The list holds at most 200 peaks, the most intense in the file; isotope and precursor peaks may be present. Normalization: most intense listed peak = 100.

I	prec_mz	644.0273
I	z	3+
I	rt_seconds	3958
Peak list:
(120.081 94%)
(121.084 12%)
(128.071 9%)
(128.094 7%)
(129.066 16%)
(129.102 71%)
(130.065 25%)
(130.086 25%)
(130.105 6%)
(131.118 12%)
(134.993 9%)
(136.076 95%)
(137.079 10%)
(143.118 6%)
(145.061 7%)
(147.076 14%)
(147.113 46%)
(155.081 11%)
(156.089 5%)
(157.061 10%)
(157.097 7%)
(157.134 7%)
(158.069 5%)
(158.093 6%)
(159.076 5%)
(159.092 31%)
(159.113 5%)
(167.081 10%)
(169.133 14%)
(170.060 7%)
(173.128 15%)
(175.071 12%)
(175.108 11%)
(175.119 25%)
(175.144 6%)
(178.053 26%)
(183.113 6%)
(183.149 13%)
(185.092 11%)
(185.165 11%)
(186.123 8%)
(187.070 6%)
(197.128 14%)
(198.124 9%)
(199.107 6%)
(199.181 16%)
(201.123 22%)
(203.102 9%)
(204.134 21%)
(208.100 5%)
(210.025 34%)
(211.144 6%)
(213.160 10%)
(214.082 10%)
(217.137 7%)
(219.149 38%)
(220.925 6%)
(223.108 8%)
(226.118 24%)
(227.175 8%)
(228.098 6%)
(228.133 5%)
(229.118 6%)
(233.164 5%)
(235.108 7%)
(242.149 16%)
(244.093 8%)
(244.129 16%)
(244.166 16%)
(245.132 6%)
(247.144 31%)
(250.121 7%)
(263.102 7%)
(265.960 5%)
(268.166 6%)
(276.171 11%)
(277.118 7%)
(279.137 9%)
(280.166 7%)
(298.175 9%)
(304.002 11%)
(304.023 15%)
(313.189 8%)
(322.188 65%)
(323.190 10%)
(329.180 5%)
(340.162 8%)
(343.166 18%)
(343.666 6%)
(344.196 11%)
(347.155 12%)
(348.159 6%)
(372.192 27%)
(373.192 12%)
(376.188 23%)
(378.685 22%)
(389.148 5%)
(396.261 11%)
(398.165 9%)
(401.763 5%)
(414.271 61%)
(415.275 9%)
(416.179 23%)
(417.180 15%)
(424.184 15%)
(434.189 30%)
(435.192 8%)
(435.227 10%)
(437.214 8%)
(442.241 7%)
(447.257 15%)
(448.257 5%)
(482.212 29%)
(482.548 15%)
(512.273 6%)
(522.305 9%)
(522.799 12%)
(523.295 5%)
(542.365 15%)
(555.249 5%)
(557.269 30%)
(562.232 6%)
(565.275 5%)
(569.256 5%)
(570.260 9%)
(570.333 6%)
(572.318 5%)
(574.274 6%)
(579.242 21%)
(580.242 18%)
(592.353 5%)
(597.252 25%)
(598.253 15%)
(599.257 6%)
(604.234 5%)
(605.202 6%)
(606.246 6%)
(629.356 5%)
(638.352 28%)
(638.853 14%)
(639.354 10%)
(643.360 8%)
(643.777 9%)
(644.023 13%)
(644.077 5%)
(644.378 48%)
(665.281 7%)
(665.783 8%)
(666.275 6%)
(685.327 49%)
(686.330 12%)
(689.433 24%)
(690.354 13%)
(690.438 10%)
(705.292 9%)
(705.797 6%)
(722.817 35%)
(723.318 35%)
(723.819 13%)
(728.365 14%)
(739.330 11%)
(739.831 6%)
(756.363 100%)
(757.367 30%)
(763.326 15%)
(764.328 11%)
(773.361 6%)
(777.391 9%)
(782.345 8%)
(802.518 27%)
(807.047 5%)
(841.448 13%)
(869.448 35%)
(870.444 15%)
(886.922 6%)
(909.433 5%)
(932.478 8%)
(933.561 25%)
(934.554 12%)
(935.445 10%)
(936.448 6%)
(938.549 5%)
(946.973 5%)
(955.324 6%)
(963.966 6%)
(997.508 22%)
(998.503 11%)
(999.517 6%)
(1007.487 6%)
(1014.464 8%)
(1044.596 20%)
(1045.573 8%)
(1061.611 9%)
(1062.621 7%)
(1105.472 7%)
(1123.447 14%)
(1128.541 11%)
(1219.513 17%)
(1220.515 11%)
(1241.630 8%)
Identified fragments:
ion	m/z
imm(F)	120.081
imm(F) 13C	121.084
y1-H2O	129.102
y1-NH3	130.086
y1-H2O 13C	130.105
y1	147.113
y3 2+	159.113
y2-H2O	186.123
y2	204.134
int(PLG)	268.166
b5 2+	279.137
int(QAL)	313.189
b6 2+	343.166
b6 2+ 13C	343.666
int(LQM)	373.192
b7 2+	378.685
y4-H2O	396.261
y7 2+	401.763
y4	414.271
y4 13C	415.275
b8 2+	435.227
b4	442.241
y9-NH3 2+	522.799
y5	542.365
b5	557.269
parent-NH3 3+	638.352
parent 3+	644.023
b6	685.327
b6 13C	686.330
y6	689.433
y6 13C	690.438
a7	728.365
b7-NH3	739.330
b7	756.363
b7 13C	757.367
y7	802.518
a8	841.448
b8	869.448
b8 13C	870.444
y8	933.561
b9	997.508
b9 13C	998.503
y9-NH3	1044.596
y9	1061.611
y9 13C	1062.621
b10	1128.541
b11	1241.630
Peptide call: RDVADQALQMLFKPLGK 0.99
Monoisotopic mass: 1929.0506 Da; Mass error: +4.9 ppm; Cleavages seen: 13 of 16; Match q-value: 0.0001; Protein's organism: Homo sapiens; Measured neutral mass: 1929.060 Da

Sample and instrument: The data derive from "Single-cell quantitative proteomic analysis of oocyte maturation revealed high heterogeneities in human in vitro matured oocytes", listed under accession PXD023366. organism=Homo sapiens. Recorded for this sample: material: oocyte (single cell); time: germinal vesicle stage; treatment: none (immature). The digesting enzyme was trypsin. Instrument: Q Exactive HF, HCD.